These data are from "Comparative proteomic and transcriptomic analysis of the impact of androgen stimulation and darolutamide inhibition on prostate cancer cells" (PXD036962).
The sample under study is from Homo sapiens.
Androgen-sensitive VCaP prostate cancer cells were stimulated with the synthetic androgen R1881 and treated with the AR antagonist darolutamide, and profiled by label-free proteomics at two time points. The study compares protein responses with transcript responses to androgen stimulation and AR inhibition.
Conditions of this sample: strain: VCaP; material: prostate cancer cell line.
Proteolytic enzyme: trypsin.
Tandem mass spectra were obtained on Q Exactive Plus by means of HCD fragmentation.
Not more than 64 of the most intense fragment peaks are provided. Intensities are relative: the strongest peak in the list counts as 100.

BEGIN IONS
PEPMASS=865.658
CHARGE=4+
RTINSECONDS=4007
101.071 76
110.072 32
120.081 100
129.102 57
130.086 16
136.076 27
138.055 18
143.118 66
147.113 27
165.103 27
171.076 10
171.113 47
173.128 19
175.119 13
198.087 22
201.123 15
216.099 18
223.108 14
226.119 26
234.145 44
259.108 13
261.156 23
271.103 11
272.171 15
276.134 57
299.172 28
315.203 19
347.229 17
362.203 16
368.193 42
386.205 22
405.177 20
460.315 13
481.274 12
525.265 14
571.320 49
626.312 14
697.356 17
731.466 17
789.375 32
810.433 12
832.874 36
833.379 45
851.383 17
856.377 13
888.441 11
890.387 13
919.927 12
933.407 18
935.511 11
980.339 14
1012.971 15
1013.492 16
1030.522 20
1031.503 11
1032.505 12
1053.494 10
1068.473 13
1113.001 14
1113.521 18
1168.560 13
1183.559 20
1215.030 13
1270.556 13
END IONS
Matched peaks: y1 147.113, y2 261.156, y3 362.203, y4 525.265, y5 626.312, y6 697.356, y7 810.433, y9 1030.522, y14 2+ 851.383, y15 2+ 919.927, y17 2+ 1012.971, y19 2+ 1113.001, y21 2+ 1215.030, b2 171.113, b3 299.172, b4 386.205, b9 1031.503, y1-H2O 129.102, y1-NH3 130.086, y18-H2O 2+ 1068.473, y22-NH3 2+ 1270.556, b4-H2O 368.193, b5-H2O 481.274, b9-H2O 1013.492, a2 143.118, internal-SI-CO 173.128, internal-QS-H2O 198.087, internal-SI 201.123, internal-QS 216.099, internal-FQ 276.134, internal-FQE 405.177, imm. Q 101.071, imm. H 110.072, imm. F 120.081, imm. Y 136.076, b9 isotope 1032.505
Interpretation: GLQSIFQEQGM(ox)AESVHTW(kyn)QDHGYLATYTNK
Estimated confidence: moderate, 80%